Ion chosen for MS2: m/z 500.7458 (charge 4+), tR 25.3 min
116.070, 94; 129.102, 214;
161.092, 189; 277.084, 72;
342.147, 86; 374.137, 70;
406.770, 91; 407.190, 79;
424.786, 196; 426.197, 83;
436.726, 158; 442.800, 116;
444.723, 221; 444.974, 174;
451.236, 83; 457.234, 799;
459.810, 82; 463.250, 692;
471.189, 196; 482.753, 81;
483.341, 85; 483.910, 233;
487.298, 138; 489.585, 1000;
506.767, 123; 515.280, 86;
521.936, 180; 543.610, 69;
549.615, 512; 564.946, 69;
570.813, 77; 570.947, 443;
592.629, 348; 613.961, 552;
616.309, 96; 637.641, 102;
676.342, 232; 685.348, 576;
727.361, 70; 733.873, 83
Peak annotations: 161.092 [y2], 463.250 [b9²⁺], 506.767 [b10²⁺], 570.813 [b11²⁺], 685.348 [b13²⁺], 457.234 [b13³⁺], 733.873 [b14²⁺], 489.585 [b14³⁺], 521.936 [b15³⁺], 570.947 [b16³⁺], 613.961 [b17³⁺], 637.641 [b18³⁺], 676.342 [b13-H2O²⁺], 277.084 [int(M[Oxidation]E)], 342.147 [int(PPM[Oxidation])], 374.137 [int(PM[Oxidation]E)], 471.189 [int(PPM[Oxidation]E)]
Match: VRRGNVAGDSKNDPPM[Oxidation]EAA [almost certain]
Formula: C80H134N28O30S; Error: -0.0 ppm; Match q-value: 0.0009

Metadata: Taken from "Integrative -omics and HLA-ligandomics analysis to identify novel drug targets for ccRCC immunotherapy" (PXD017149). The specimen is from Homo sapiens. Sample details: material: tumor tissue; clinical group: clear cell renal cell carcinoma; extract: HLA class II peptides (Tü39 and L243 immunoprecipitation). Digestion: none; peptides measured without protease treatment. Acquisition details: instrument LTQ Orbitrap, fragmentation HCD.